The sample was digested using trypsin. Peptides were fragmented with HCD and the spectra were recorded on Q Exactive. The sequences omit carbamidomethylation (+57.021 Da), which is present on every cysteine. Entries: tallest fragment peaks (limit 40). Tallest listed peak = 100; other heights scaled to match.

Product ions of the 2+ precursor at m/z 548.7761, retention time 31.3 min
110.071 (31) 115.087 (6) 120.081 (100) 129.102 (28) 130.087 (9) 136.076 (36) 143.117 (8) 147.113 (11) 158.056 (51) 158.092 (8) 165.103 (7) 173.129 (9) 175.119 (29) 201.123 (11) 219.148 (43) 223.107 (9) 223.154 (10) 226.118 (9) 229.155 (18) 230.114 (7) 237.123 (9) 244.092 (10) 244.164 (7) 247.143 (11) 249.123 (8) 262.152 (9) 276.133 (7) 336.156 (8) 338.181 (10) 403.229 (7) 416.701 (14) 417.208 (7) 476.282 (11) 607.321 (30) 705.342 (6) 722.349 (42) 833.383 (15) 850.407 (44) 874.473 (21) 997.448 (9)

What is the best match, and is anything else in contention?
#1 VFQDMTLSR (0.99)

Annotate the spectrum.
imm(F) at 120.081, y1-NH3 at 158.092, int(LS-CO) at 173.129, y1 at 175.119, int(LS) at 201.123, a2 at 219.148, int(QD) at 244.092, b2 at 247.143, y2 at 262.152, int(FQ) at 276.133, y7-H2O²⁺ at 416.701, y4 at 476.282, y5 at 607.321, y6 at 722.349, y7-NH3 at 833.383, y7 at 850.407